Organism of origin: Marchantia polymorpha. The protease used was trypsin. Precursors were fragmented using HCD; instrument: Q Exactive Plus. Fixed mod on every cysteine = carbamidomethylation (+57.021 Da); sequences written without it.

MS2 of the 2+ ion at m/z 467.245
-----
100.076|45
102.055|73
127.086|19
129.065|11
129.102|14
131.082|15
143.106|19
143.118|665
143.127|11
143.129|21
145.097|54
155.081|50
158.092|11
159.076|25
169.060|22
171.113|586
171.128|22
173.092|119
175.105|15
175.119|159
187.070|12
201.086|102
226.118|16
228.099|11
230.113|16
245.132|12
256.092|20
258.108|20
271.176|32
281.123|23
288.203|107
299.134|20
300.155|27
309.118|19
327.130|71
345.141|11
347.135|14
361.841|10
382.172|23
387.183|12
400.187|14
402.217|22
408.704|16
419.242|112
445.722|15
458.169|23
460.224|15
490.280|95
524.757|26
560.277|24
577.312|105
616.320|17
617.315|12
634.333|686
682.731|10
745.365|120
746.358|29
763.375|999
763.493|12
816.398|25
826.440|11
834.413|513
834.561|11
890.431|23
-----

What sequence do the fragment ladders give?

The neutral mass is 932.475 Da for the 2+ precursor at m/z 467.245.

y series, C-terminal residue first, counted from water plus a proton (19.018):
y1 175.119: +156.101 = R
y2 288.203: +113.084 = L/I
y3 419.242: +131.039 = M
y4 490.280: +71.038 = A
y5 577.312: +87.032 = S
y6 634.333: +57.021 = G
y7 763.375: +129.042 = E
y8 834.413: +71.038 = A
From the final y ion to the whole peptide (MH+): 99.07 = V

b ions, from the N-terminus, starting at a proton (1.007):
b2 171.113: +170.106 = a gap that may be A + V, or G + L/I (this step gives no order)
b3 300.155: +129.042 = E

The peptide assignment is VAEGSAMIR, for which the calculated mass is 932.475 Da. The ladders do not distinguish L from I.

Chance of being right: 0.99
Fragment ions:
175.119	y1
288.203	y2
419.242	y3
490.280	y4
577.312	y5
634.333	y6
763.375	y7
834.413	y8
171.113	b2
300.155	b3
158.092	y1-NH3
271.176	y2-NH3
402.217	y3-NH3
616.320	y6-H2O
745.365	y7-H2O
816.398	y8-H2O
408.704	y8-H2O++
143.118	a2
131.082	internal SA-CO
159.076	internal SA
169.060	internal EG-H2O
173.092	internal AE-CO
187.070	internal EG
201.086	internal AE
245.132	internal MI
258.108	internal AEG
345.141	internal AEGS
347.135	internal GSAM
102.055	immonium E